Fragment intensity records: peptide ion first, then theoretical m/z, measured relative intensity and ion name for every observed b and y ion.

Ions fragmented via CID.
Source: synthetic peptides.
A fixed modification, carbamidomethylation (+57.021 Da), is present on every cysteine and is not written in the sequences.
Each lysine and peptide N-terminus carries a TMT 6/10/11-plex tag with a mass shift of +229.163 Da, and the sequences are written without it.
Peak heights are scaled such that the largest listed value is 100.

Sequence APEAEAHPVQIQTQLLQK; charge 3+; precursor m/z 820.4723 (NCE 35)
```text
{301.207, 9} <b1>
{365.755, 1} <y4^2>
{376.276, 34} <y1>
{398.260, 3} <b2>
{429.784, 3} <y5^2>
{468.243, 30} <b7^2>
{504.334, 38} <y2>
{516.769, 7} <b8^2>
{527.303, 9} <b3>
{544.337, 4} <y7^2>
{566.303, 21} <b9^2>
{598.340, 2} <b4>
{600.879, 4} <y8^2>
{617.418, 41} <y3>
{630.333, 52} <b10^2>
{664.909, 4} <y9^2>
{686.875, 27} <b11^2>
{727.382, 30} <b5>
{730.502, 27} <y4>
{750.904, 49} <b12^2>
{762.969, 33} <y11^2>
{798.419, 100} <b6>
{801.428, 26} <b13^2>
{831.499, 2} <y12^2>
{858.561, 13} <y5>
{865.457, 40} <b14^2>
{867.017, 20} <y13^2>
{921.999, 44} <b15^2>
{935.478, 56} <b7>
{959.609, 30} <y6>
{967.057, 4} <y15^2>
{978.541, 33} <b16^2>
{1031.578, 3} <y16^2>
{1042.571, 27} <b17^2>
{1080.105, 24} <y17^2>
{1087.667, 21} <y7>
{1131.600, 4} <b9>
{1200.751, 18} <y8>
{1259.658, 1} <b10>
{1328.810, 13} <y9>
{1372.742, 2} <b11>
{1427.878, 3} <y10>
{1524.931, 6} <y11>
```

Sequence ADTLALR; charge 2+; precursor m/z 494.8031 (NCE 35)
```text
{175.119, 29} <y1>
{288.203, 4} <y2>
{301.207, 12} <b1>
{344.703, 3} <y6^2>
{359.240, 4} <y3>
{416.234, 94} <b2>
{472.324, 9} <y4>
{517.282, 16} <b3>
{573.372, 100} <y5>
{630.366, 37} <b4>
{688.399, 13} <y6>
{701.403, 96} <b5>
{814.487, 42} <b6>
```

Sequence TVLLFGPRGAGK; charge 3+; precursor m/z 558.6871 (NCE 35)
```text
{188.642, 4} <y1^2>
{331.218, 21} <b1>
{376.276, 13} <y1>
{407.758, 13} <y6^2>
{430.286, 27} <b2>
{433.297, 49} <y2>
{436.269, 22} <y7^2>
{504.334, 28} <y3>
{509.803, 25} <y8^2>
{543.370, 75} <b3>
{561.356, 42} <y4>
{566.345, 20} <y9^2>
{585.863, 5} <b9^2>
{621.382, 4} <b10^2>
{622.887, 33} <y10^2>
{649.893, 6} <b11^2>
{656.454, 100} <b4>
{672.422, 88} <y11^2>
{717.457, 2} <y5>
{803.523, 53} <b5>
{814.510, 1} <y6>
{860.544, 42} <b6>
{871.531, 4} <y7>
{957.597, 1} <b7>
{1018.600, 4} <y8>
{1113.698, 1} <b8>
{1131.684, 2} <y9>
```

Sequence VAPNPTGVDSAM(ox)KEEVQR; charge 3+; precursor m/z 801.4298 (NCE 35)
```text
{329.239, 33} <b1>
{400.276, 33} <b2>
{611.371, 33} <b4>
{661.850, 100} <y9^2>
{1002.007, 50} <y16^2>
{1037.526, 50} <y17^2>
{1080.589, 50} <b9>
```

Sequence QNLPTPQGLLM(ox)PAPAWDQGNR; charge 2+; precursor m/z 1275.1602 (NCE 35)
```text
{358.229, 2} <b1>
{472.272, 25} <b2>
{474.242, 34} <y4>
{556.268, 2} <y10^2>
{585.356, 59} <b3>
{589.269, 7} <y5>
{682.409, 5} <b4>
{775.348, 10} <y6>
{783.456, 42} <b5>
{846.385, 3} <y7>
{883.936, 4} <y16^2>
{943.438, 61} <y8>
{982.986, 1} <y18^2>
{1008.568, 20} <b7>
{1014.475, 7} <y9>
{1039.528, 2} <y19^2>
{1065.589, 10} <b8>
{1111.528, 100} <y10>
{1178.673, 31} <b9>
{1258.563, 5} <y11>
{1291.757, 47} <b10>
{1371.647, 9} <y12>
{1438.793, 34} <b11>
{1484.731, 3} <y13>
{1541.753, 10} <y14>
{1606.882, 19} <b13>
{1703.935, 23} <b14>
{1766.864, 23} <y16>
{1774.972, 4} <b15>
{1867.912, 2} <y17>
{1961.052, 2} <b16>
{1964.965, 30} <y18>
```

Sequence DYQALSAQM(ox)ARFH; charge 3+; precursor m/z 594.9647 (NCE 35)
```text
{303.145, 2} <y2>
{339.163, 1} <y5^2>
{345.197, 1} <b1>
{438.711, 4} <y7^2>
{459.246, 4} <y3>
{482.227, 8} <y8^2>
{508.260, 2} <b2>
{530.283, 10} <y4>
{538.769, 3} <y9^2>
{574.287, 100} <y10^2>
{636.319, 10} <b3>
{677.319, 8} <y5>
{707.356, 27} <b4>
{740.874, 21} <b11^2>
{805.377, 11} <y6>
{814.409, 44} <b12^2>
{820.440, 12} <b5>
{876.414, 5} <y7>
{907.472, 5} <b6>
{963.447, 7} <y8>
{978.509, 2} <b7>
```